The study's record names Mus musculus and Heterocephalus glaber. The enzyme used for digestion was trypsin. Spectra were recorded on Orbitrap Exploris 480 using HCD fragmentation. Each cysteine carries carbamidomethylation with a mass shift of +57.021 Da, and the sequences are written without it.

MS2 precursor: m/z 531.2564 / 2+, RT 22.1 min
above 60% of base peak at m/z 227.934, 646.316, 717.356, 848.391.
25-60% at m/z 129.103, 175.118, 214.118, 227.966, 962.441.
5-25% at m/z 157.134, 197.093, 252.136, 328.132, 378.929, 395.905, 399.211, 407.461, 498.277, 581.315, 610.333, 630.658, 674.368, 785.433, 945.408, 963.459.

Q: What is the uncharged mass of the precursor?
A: 1060.498 Da, the result of (m/z minus 1.00728) times 2.

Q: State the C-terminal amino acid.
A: Arginine (R).

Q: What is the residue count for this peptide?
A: It contains 9 residues.

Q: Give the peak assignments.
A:
175.118 → y1
646.316 → y5
717.356 → y6
848.391 → y7
962.441 → y8
214.118 → b2
945.408 → y8-NH3
197.093 → b2-NH3
328.132 → b3-NH3

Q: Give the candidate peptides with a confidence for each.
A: VNMADEVQR
Assignment confidence: 0.99

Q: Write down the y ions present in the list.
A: y1, y5, y6, y7 and y8.

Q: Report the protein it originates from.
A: Beta-adducin isoform X1 (Add2, A0AAX6PF36, Heterocephalus glaber), residues 443 to 451.